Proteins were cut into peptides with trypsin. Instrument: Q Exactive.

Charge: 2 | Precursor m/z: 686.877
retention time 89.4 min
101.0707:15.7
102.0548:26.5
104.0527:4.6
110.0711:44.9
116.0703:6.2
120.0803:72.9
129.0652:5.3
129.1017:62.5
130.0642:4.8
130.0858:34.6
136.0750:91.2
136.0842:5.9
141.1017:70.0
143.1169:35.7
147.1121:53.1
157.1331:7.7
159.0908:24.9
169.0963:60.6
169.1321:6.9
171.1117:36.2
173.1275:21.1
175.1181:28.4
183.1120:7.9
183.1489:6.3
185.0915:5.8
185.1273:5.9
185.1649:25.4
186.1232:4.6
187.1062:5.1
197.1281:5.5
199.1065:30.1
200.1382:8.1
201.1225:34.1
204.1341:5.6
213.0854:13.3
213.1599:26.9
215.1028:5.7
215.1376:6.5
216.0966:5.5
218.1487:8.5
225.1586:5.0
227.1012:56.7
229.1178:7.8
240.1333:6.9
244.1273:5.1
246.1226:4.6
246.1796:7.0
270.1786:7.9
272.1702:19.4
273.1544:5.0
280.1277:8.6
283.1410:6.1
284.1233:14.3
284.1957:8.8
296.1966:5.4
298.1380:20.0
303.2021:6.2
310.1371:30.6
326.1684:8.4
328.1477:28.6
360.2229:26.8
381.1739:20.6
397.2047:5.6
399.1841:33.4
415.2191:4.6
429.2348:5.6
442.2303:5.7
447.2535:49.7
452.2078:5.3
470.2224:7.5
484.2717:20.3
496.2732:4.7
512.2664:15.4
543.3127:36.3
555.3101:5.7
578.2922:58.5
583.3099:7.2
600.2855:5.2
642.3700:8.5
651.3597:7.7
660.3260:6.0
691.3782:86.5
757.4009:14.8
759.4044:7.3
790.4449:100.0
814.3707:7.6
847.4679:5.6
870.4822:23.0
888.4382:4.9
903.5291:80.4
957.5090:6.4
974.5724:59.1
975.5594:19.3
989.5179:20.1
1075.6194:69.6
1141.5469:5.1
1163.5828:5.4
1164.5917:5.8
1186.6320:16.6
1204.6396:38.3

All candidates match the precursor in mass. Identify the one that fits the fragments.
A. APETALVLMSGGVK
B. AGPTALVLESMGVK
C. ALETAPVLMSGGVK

A
Count the b and y ions that match: 17 for A, 6 for B and 12 for C.

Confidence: 99%
Ion assignments: 102.0548 (immonium E), 104.0527 (immonium M), 129.1017 (y1-H2O), 130.0858 (y1-NH3), 141.1017 (a2), 147.1121 (y1), 157.1331 (int. AL-CO), 169.0963 (b2), 185.1273 (int. AL), 185.1649 (int. LV-CO), 199.1065 (int. PE-CO), 213.1599 (int. LV), 227.1012 (int. PE), 246.1796 (y2), 280.1277 (b3-H2O), 284.1957 (int. ALV), 298.1380 (b3), 303.2021 (y3), 310.1371 (int. PET-H2O), 328.1477 (int. PET), 360.2229 (y4), 381.1739 (b4-H2O), 399.1841 (b4), 415.2191 (int. ETAL), 442.2303 (a5), 447.2535 (y5), 452.2078 (b5-H2O), 470.2224 (b5), 512.2664 (int. PETAL), 555.3101 (a6), 578.2922 (y6), 583.3099 (b6), 651.3597 (y13²⁺), 691.3782 (y7), 790.4449 (y8), 903.5291 (y9), 974.5724 (y10), 1075.6194 (y11), 1186.6320 (y12-H2O)